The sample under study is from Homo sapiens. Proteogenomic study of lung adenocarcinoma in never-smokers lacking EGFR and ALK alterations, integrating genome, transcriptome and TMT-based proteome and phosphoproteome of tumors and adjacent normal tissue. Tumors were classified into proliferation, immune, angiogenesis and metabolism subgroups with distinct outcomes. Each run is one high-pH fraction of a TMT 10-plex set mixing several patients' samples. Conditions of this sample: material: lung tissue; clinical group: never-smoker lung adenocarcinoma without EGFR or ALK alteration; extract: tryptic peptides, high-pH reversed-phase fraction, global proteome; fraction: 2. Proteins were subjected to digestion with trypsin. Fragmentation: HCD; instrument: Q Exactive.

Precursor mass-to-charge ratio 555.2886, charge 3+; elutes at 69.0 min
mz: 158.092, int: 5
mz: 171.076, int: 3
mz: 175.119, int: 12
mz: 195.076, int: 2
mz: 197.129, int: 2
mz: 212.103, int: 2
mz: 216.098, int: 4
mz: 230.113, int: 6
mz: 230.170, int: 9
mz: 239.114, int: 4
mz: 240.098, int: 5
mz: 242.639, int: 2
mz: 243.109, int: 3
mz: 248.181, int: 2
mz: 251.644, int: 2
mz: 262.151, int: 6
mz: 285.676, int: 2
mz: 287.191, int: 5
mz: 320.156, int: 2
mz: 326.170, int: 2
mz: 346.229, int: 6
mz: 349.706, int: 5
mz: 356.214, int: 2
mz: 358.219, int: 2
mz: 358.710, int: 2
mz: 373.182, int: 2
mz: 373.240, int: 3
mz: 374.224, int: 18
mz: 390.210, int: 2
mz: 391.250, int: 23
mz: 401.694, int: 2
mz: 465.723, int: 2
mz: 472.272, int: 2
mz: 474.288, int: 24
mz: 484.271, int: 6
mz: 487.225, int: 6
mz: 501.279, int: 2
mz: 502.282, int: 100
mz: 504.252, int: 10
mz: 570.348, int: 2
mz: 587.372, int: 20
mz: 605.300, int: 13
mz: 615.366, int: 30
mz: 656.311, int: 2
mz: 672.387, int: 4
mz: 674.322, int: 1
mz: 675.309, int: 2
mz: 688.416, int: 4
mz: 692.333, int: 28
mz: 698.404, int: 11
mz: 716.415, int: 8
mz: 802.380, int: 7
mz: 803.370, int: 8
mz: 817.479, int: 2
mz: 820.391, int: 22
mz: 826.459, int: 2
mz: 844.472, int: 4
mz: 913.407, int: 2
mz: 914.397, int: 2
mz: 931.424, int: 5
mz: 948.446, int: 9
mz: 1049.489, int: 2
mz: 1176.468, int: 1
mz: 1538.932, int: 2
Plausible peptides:
* (+229.16)-GSQITQQSTNQSR 99%
Formula: C63[13C]4H115N22[15N]O26
Monoisotopic mass: 1662.8488 Da
Precursor mass error: -2.9 ppm
Intensity explained: 83%
Cleavages seen: 12 of 12
Source protein: Cyclin-dependent kinase 9 (CDK9, P50750)
Residues: 346-358
Taxon: Homo sapiens
Neutral mass: 1662.844 Da
Stretches of unproven order: none
Explained peaks: 502.282 is b3; 615.366 is b4; 692.333 is y6; 474.288 is a3; 820.391 is y7; 587.372 is a4; 374.224 is b2; 605.300 is y5; 175.119 is y1; 698.404 is b5-H2O; 504.252 is y4; 230.170 is intact tag; 948.446 is y8; 716.415 is b5; 803.370 is y7-NH3; 802.380 is y7-H2O; 487.225 is y4-NH3; 230.113 is internal-TQ; 262.151 is y2; 484.271 is b3-H2O; 346.229 is a2; 287.191 is b1; 931.424 is y8-NH3; 158.092 is y1-NH3; 216.098 is internal-SQ; 844.472 is b6; 688.416 is a5; 243.109 is internal-NQ; 373.182 is y3-NH3; 401.694 is y7-H2O++; 212.103 is internal-TQ-H2O; 826.459 is b6-H2O; 1049.489 is y9; 390.210 is y3; 675.309 is y6-NH3; 356.214 is b2-H2O; 465.723 is y8-H2O++; 674.322 is y6-H2O